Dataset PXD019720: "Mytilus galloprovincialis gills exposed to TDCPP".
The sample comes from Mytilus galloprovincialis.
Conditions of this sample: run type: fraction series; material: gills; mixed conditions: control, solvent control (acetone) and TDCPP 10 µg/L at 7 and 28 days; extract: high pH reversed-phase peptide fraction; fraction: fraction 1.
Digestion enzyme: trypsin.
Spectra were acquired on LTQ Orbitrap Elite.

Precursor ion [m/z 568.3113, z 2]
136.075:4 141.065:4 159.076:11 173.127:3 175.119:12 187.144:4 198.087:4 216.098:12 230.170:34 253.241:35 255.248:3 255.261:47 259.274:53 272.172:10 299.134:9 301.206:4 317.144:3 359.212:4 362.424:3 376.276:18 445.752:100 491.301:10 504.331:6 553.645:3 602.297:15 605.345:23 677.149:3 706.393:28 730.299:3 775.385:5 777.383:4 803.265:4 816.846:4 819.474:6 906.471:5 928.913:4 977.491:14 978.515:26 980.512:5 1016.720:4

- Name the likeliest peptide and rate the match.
  TGGTLTNDK(tmt)
Certainty: 0.99

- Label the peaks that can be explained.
  b2-H2O 141.065
b2 159.076
b3-H2O 198.087
b3 216.098
intact tag 230.170
b4-H2O 299.134
b4 317.144
y1 376.276
y2 491.301
y3 605.345
y4 706.393
y5 819.474

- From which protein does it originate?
  galactosylgalactosylxylosylprotein 3-beta-glucuronosyltransferase (MGAL_10B077013, A0A8B6EC82), residues 1404 to 1412.

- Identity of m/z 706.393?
  The ion y4 gives the peak at m/z 706.393; it corresponds to the last 4 residues (TNDK), charge 1+.

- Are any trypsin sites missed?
  No, none.

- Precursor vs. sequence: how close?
  m/z (calc) = 568.3115; error = -0.3 ppm.